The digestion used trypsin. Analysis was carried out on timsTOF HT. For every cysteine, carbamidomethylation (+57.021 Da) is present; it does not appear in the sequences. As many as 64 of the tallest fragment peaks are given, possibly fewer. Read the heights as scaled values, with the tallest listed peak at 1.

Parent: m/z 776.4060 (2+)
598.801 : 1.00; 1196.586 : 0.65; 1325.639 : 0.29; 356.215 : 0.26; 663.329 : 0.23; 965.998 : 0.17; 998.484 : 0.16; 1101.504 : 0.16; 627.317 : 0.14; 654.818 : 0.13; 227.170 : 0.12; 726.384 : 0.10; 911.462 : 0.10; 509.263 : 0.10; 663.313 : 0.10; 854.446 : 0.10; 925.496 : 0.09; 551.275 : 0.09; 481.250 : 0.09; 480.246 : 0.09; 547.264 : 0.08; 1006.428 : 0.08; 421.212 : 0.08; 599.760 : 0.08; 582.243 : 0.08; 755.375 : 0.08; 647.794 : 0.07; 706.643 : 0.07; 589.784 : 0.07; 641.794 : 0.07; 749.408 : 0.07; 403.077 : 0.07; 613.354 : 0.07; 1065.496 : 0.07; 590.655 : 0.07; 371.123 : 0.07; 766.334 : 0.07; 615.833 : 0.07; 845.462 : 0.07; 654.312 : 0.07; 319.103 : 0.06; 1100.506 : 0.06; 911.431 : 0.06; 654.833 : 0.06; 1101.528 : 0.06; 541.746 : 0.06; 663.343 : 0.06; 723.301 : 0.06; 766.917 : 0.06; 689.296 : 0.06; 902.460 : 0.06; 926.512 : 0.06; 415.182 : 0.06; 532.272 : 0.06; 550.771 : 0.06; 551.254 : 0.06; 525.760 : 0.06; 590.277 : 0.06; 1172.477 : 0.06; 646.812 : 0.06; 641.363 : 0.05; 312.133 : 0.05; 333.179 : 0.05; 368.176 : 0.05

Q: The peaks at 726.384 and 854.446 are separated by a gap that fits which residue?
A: The difference is 128.062, which corresponds to glutamine (Q), residue mass 128.059.

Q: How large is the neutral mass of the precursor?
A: The expression (m/z − 1.00728) × 2 evaluates to 1550.797 Da.

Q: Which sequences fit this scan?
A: LIEPTSGQVFFEGK (99%)

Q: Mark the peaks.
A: y3 333.18 | b3 356.22 | int. EPTS 415.18 | y4 480.25 | y11-NH3(2+) 590.28 | y11(2+) 598.80 | a6 613.35 | y5 627.32 | b6 641.36 | y12-H2O(2+) 654.31 | y12-NH3(2+) 654.82 | y12(2+) 663.33 | y6 726.38 | y7 854.45 | y8 911.46 | b9 925.50 | y9 998.48 | y11 1196.59 | y12 1325.64

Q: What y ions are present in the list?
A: y3, y4, y5, y6, y7, y8, y9, y11 and y12.

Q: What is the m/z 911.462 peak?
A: m/z 911.462 is identified as y8, representing the last 8 residues (GQVFFEGK), charge 1+.